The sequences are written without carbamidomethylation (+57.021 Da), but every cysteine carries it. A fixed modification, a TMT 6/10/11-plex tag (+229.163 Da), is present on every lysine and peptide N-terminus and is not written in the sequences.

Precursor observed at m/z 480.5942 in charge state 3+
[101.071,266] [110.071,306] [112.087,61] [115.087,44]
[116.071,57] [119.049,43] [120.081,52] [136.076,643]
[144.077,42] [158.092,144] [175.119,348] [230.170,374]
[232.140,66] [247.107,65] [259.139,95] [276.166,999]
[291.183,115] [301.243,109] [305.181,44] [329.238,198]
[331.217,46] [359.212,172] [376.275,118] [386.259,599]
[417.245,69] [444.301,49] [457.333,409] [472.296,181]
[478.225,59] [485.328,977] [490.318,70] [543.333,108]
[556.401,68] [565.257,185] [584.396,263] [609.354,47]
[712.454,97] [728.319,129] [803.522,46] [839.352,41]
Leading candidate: VGVVQYSSDTR, probability 0.99
Mods: only the fixed ones
Chemical formula: C59[13C]4H103N16[15N]O21
Theoretical neutral mass: 1438.7619 Da
Precursor error: -0.8 ppm
Matched intensity: 78%
Protein match: Collagen alpha-1(XII) chain (COL12A1, Q99715)
Ion assignments: 101.07: Imm-Q, 112.09: Imm-R-NH3, 136.08: Imm-Y, 158.09: y1-NH3, 175.12: y1, 230.17: intact tag, 259.14: y2-NH3, 276.17: y2, 301.24: a1, 329.24: b1, 386.26: b2, 457.33: a3, 478.23: y4, 485.33: b3, 556.40: a4, 565.26: y5, 584.40: b4, 712.45: b5, 728.32: y6, 839.35: y7-NH3

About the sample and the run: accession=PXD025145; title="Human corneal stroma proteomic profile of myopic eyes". Species of origin: Homo sapiens. Cross-sectional case-control study comparing the corneal stroma proteome of eyes with low versus high myopia, using lenticules removed during small incision lenticule extraction surgery. Nine eyes per group were pooled into three mixtures per group, labelled with TMT and analysed together in one multiplex split into fractions; key proteins were validated by PRM. Sample conditions: run type: fraction series; material: corneal stroma tissue (surgical lenticule); clinical group: myopia; tmt channels: low myopia (3 pools) and high myopia (3 pools); fraction: fraction 5. Proteolytic enzyme: trypsin. Acquired on Q Exactive with HCD.